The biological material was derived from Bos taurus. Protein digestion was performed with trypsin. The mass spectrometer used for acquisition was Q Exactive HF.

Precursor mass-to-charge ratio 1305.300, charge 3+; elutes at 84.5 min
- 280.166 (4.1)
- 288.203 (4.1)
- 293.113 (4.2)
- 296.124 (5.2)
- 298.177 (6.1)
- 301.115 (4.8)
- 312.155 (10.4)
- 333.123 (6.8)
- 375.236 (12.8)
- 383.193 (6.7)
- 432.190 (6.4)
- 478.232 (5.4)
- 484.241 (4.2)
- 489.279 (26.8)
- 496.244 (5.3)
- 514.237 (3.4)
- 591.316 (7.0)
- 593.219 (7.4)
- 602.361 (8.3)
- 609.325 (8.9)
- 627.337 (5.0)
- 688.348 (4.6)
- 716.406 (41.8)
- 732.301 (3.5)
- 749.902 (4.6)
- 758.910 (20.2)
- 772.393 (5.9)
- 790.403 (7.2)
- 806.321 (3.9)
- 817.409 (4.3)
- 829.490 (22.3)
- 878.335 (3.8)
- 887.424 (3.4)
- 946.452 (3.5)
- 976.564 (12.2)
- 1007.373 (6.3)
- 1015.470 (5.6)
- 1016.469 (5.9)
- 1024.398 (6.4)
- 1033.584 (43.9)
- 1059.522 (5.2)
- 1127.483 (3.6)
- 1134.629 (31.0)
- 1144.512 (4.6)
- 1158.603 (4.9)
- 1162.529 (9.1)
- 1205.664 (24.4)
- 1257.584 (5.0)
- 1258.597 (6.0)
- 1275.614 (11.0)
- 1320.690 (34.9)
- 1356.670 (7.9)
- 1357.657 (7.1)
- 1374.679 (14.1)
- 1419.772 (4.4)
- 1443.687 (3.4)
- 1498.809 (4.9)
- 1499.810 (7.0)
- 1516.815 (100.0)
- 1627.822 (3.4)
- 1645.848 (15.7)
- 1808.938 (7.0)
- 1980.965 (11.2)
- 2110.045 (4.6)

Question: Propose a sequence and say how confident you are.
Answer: ESPLSLYNEELVSMNVQGDYEPVDATGFININSLR
Certainty: confident, 99%

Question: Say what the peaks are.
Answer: [(288.20, "y2"), (375.24, "y3"), (489.28, "y4"), (602.36, "y5"), (716.41, "y6"), (829.49, "y7"), (976.56, "y8"), (1033.58, "y9"), (1134.63, "y10"), (1205.66, "y11"), (1320.69, "y12"), (1419.77, "y13"), (1516.82, "y14"), (758.91, "y14^2"), (1645.85, "y15"), (1808.94, "y16"), (1980.97, "y18"), (627.34, "b6"), (790.40, "b7"), (1162.53, "b10"), (1275.61, "b11"), (1374.68, "b12"), (1498.81, "y14-H2O"), (749.90, "y14-H2O^2"), (296.12, "b3-H2O"), (496.24, "b5-H2O"), (609.33, "b6-H2O"), (772.39, "b7-H2O"), (887.42, "b8-NH3"), (1015.47, "b9-H2O"), (1016.47, "b9-NH3"), (1144.51, "b10-H2O"), (1258.60, "b11-NH3"), (1356.67, "b12-H2O"), (1357.66, "b12-NH3"), (280.17, "int(SPL-H2O)"), (293.11, "int(YE)"), (298.18, "int(SPL)"), (301.12, "int(QGD)"), (312.16, "int(PVD)"), (333.12, "int(SMN)"), (383.19, "int(PVDA)"), (432.19, "int(VSMN)"), (478.23, "int(SLYN)"), (484.24, "int(PVDAT)"), (1499.81, "y14-H2O+i")]

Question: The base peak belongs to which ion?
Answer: That's y14 at m/z 1516.815, in other words the last 14 residues (PVDATGFININSLR), charge 1+.

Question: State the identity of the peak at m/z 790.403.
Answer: m/z 790.403 is identified as b7, representing the first 7 residues (ESPLSLY), charge 1+.